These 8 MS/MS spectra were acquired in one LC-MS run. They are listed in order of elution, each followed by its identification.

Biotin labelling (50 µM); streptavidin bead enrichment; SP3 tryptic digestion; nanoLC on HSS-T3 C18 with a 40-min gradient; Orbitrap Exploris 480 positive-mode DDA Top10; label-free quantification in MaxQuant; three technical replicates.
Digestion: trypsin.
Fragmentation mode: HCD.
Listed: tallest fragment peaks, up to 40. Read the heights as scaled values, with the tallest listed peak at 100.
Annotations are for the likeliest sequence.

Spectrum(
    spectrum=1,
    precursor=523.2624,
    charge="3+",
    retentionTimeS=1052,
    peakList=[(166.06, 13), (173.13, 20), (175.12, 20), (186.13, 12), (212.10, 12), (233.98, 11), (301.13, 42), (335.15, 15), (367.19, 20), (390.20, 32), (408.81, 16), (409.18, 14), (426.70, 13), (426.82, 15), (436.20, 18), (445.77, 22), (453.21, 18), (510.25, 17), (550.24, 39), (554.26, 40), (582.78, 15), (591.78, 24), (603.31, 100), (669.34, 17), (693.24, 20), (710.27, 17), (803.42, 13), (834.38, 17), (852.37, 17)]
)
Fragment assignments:
- 390.20: y3
- 603.31: y5
- 803.42: y7
- 453.21: b4
- 554.26: b5
- 852.37: b8
- 426.70: b8^2
- 834.38: b8-H2O
- 173.13: a2
- 212.10: int. PN
Leading candidate: ISHDTPNSINVNEK (prob. 90%)
Modifications: none
Explained intensity: 44%
Cleavages seen: 6 of 13
Peptide ends: one end was not made by the enzyme
Residues the ladder does not order: I1-D4, P6-N7, N10-V11, N12-K14

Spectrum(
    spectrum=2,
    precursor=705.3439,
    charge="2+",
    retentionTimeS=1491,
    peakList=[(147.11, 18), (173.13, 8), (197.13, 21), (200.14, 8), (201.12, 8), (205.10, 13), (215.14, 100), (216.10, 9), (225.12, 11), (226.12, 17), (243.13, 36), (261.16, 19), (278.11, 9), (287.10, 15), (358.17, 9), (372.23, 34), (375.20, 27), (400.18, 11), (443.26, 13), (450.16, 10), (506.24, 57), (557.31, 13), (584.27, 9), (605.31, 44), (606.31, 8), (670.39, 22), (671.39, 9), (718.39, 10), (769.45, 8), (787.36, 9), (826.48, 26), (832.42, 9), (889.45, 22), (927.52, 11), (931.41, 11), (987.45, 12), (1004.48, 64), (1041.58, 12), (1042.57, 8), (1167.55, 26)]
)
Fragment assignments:
- 147.11: y1
- 261.16: y2
- 375.20: y3
- 506.24: y4
- 605.31: y5
- 718.39: y6
- 832.42: y7
- 889.45: y8
- 1004.48: y9
- 1167.55: y10
- 584.27: y10^2
- 243.13: b2
- 358.17: y3-NH3
- 987.45: y9-NH3
- 225.12: b2-H2O
- 787.36: b7-H2O
- 215.14: a2
- 287.10: int. N(deam)GN
- 400.18: int. N(deam)GNI
- 450.16: int. YN(deam)GN
Leading candidate: ELYN(deam)GNIVMNNK (prob. 99%)
Modifications: deamidation on N4
Explained intensity: 66%
Cleavages seen: 10 of 11
Residues the ladder does not order: E1-L2

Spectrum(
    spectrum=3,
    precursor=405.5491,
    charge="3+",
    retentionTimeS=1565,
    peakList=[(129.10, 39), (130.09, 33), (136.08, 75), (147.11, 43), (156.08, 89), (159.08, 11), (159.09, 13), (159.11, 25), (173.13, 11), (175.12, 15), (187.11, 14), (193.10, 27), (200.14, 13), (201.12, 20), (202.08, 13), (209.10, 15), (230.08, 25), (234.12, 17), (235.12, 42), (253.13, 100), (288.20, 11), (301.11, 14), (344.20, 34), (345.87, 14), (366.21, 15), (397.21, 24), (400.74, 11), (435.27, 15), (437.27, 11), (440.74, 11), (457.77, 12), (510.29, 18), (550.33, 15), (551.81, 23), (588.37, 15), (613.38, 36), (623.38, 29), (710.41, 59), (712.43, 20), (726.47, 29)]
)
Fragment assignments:
- 156.08: y1
- 253.13: y2
- 366.21: y3
- 550.33: y5
- 344.20: y6^2
- 400.74: y7^2
- 457.77: y8^2
- 230.08: b2
- 301.11: b3
- 235.12: y2-H2O
- 202.08: a2
- 435.27: int. IHAL
Leading candidate: NDANIHALLPH (prob. 99%)
Modifications: none
Explained intensity: 36%
Cleavages seen: 8 of 10
Peptide ends: one end was not made by the enzyme
Residues the ladder does not order: N1-D2, A7-L8

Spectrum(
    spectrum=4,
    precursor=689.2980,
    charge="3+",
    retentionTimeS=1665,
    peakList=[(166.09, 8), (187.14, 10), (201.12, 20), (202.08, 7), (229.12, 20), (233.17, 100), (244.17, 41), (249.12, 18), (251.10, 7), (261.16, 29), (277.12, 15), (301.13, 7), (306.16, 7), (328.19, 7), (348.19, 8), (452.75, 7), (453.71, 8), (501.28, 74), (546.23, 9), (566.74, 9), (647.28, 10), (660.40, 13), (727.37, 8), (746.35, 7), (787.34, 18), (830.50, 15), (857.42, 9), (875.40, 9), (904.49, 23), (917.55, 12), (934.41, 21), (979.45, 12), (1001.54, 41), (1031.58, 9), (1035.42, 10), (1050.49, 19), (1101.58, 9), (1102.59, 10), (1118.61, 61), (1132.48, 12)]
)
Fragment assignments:
- 166.09: y1
- 546.23: y5
- 647.28: y6
- 746.35: y7
- 875.40: y8
- 1035.42: y9
- 1132.48: y10
- 566.74: y10^2
- 787.34: b7
- 934.41: b8
- 251.10: a2
Leading candidate: YDSVHGQFPC(cam)EVTHADGF (prob. 90%)
Modifications: carbamidomethylation on C10
Explained intensity: 16%
Cleavages seen: 8 of 17
Peptide ends: one end was not made by the enzyme
Residues the ladder does not order: Y1-Q7, H14-G17

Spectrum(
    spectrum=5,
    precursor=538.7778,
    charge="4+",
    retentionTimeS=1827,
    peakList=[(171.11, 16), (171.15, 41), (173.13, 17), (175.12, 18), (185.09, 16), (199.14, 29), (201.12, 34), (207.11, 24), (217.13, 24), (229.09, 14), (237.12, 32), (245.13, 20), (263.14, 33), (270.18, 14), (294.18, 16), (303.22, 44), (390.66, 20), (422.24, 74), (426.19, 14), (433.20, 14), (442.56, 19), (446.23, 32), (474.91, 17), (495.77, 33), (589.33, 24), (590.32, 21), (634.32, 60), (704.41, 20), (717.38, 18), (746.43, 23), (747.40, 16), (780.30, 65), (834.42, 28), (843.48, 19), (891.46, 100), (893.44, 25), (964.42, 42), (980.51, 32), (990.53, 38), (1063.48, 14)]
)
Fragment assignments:
- 175.12: y1
- 303.22: y2
- 634.32: y5
- 747.40: y6
- 834.42: y7
- 891.46: y8
- 446.23: y8^2
- 990.53: y9
- 495.77: y9^2
- 780.30: b7
- 390.66: b7^2
- 964.42: b9
- 171.11: int. AV
- 171.15: int. VV-CO
- 173.13: int. SI-CO
- 199.14: int. VV
- 201.12: int. SI
- 270.18: int. AVV
Leading candidate: MANHPNDIAVVVGSITDDKR (prob. 99%)
Modifications: none
Explained intensity: 56%
Cleavages seen: 9 of 19
Peptide ends: one end was not made by the enzyme
Residues the ladder does not order: M1-D7, I8-A9, T16-D18

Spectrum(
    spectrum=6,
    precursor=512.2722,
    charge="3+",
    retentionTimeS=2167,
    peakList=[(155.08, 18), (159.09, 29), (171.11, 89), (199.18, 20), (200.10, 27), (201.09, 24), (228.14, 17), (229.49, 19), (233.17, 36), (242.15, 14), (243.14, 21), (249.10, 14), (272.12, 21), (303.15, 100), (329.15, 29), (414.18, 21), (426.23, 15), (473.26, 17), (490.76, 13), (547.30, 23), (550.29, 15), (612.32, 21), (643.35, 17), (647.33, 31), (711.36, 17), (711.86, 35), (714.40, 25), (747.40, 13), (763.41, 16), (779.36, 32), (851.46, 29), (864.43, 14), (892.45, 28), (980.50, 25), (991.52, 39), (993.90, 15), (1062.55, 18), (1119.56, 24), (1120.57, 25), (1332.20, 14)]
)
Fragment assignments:
- 303.15: y2
- 643.35: y5
- 714.40: y6
- 851.46: y7
- 426.23: y7^2
- 980.50: y8
- 490.76: y8^2
- 547.30: y9^2
- 647.33: y11^2
- 711.36: y13^2
- 171.11: b2
- 242.15: b3
- 892.45: b9
- 414.18: y3-NH3
- 200.10: int. GAA
- 201.09: int. AE
- 228.14: int. VQ
- 243.14: int. EI
- 272.12: int. AAE
- 329.15: int. GAAE
Leading candidate: LGAAEIEHALVQHF (prob. 99%)
Modifications: none
Explained intensity: 57%
Cleavages seen: 9 of 13
Peptide ends: one end was not made by the enzyme
Residues the ladder does not order: A4-E5, L10-Q12, H13-F14

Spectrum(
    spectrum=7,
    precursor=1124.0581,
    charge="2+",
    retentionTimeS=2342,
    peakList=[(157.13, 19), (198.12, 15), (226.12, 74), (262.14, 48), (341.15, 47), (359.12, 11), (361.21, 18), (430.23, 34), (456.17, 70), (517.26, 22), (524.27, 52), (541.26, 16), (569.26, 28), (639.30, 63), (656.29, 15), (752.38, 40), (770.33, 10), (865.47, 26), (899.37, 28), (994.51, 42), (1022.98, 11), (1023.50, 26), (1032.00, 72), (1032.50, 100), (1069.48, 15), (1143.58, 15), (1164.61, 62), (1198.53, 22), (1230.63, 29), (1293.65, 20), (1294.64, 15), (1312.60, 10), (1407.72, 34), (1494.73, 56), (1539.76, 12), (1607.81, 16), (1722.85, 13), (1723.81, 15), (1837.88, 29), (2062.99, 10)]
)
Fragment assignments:
- 262.14: y2
- 361.21: y3
- 524.27: y4
- 639.30: y5
- 752.38: y6
- 865.47: y7
- 994.51: y8
- 1164.61: y10
- 1293.65: y11
- 1407.72: y12
- 1494.73: y13
- 1607.81: y14
- 1722.85: y15
- 1837.88: y16
- 2062.99: y18
- 1032.00: y18^2
- 1723.81: b16
- 1022.98: y18-H2O^2
- 1023.50: y18-NH3^2
- 157.13: a2
- 198.12: int. PQ-CO
- 226.12: int. PQ
- 341.15: int. PQD
- 359.12: int. QDD
- 456.17: int. PQDD
- 569.26: int. PQDDL
- 656.29: int. PQDDLS
- 1032.50: y18^2 iso1
Leading candidate: AIPQDDLSNEGIEIIDYVDK (prob. 99%)
Modifications: none
Explained intensity: 82%
Cleavages seen: 15 of 19
Peptide ends: one end was not made by the enzyme
Residues the ladder does not order: A1-I2, P3-Q4, G11-I12, D19-K20

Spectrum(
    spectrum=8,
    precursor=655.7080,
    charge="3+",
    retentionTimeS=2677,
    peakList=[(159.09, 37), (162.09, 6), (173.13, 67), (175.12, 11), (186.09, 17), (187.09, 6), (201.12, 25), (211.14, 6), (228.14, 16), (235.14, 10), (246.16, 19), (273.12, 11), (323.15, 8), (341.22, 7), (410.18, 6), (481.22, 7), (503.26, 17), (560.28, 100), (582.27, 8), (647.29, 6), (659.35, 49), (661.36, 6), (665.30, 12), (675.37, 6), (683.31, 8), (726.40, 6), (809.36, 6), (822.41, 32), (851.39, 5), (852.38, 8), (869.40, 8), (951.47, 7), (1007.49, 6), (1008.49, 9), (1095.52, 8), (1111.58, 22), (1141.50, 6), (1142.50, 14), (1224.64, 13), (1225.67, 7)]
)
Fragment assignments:
- 675.37: y6
- 1111.58: y10
- 726.40: y13^2
- 201.12: b2
- 173.13: a2
- 341.22: int. ILN
Leading candidate: TVSILNLLGELHEAQSLK (prob. 85%)
Modifications: none
Explained intensity: 21%
Cleavages seen: 4 of 17
Peptide ends: one end was not made by the enzyme
Residues the ladder does not order: T1-V2, S3-L5, N6-L8, G9-H12, E13-K18